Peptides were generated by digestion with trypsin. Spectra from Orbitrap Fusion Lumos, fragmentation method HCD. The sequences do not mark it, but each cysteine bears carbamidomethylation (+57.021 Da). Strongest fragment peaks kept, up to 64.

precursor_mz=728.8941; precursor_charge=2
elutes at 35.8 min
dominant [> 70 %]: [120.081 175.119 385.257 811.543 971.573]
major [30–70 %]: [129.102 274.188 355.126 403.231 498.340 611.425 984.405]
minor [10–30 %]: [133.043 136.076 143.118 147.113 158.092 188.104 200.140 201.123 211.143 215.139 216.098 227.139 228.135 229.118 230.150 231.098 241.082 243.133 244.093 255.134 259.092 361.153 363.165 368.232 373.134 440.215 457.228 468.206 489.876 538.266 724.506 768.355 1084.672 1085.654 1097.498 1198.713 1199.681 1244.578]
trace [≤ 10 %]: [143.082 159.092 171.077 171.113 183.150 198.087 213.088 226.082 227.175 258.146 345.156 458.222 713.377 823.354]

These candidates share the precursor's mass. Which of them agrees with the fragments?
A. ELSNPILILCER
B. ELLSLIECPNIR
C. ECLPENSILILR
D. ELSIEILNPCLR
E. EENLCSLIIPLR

EENLCSLIIPLR, candidate E. b and y ions that find a matching peak: 2 for A, 2 for B, 1 for C, 2 for D and 10 for E.

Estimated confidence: near certain
Interpreted peaks: 133.043 imm C(cam), 158.092 y1-NH3, 175.119 y1, 183.150 internal IP-CO, 200.140 internal NL-CO, 201.123 internal SL, 211.143 internal IP, 216.098 internal EN-CO, 226.082 internal EN-H2O, 227.175 internal LI, 228.135 internal NL, 231.098 a2, 241.082 b2-H2O, 244.093 internal EN, 259.092 b2, 355.126 b3-H2O, 361.153 internal LCS, 368.232 y3-NH3, 373.134 b3, 385.257 y3, 468.206 b4-H2O, 498.340 y4, 611.425 y5, 724.506 y6, 811.543 y7, 971.573 y8, 1198.713 y10